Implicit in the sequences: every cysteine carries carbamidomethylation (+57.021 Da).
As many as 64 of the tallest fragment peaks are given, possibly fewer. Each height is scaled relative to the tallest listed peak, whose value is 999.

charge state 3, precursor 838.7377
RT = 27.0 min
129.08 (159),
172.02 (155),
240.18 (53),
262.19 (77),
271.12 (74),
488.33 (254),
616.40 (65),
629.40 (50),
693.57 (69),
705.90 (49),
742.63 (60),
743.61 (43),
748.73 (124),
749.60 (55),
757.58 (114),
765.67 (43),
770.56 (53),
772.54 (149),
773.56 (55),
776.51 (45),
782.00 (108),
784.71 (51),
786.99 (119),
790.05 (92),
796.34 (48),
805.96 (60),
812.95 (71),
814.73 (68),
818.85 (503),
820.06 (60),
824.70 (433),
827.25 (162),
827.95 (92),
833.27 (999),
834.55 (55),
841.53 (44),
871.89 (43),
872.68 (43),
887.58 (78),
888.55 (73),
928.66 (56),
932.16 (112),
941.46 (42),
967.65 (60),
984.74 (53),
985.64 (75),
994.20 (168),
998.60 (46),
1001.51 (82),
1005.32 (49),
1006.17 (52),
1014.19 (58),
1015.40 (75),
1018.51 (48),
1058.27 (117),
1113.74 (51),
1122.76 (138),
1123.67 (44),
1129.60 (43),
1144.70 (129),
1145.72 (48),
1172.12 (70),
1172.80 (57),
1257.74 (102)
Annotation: 262.19 is y2; 271.12 is b2; 488.33 is y4; 616.40 is y5; 693.57 is y12++; 748.73 is y13-H2O++ or y19+++; 757.58 is y13++ or b6; 772.54 is y7; 773.56 is y7 isotope; 782.00 is y20+++; 887.58 is y8; 994.20 is y17++; 998.60 is y9-NH3; 1001.51 is b8; 1014.19 is b17++; 1058.27 is y18++; 1122.76 is y19++; 1129.60 is b9; 1144.70 is y10; 1145.72 is y10 isotope; 1172.12 is y20++; 1257.74 is y11 or b10
Top candidate: [+43.0058]-QVEKNDEDQKIEQDGVKPEDK
Certainty: 90%
Modifications: carbamylation on the N-terminus | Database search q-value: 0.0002 | Protein match: Neuromodulin (Gap43, P06837) | Residues: 10-30 | Protein's organism: Mus musculus | Observed mass: 2513.191 Da

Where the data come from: Sample origin: Mus musculus. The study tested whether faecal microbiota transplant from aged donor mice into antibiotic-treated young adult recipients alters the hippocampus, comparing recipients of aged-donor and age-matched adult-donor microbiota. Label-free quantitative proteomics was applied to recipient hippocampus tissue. The proteins were cleaved with trypsin. Data were collected with HCD fragmentation on Orbitrap Fusion ETD. Fragment tolerance: 0.5 m/z.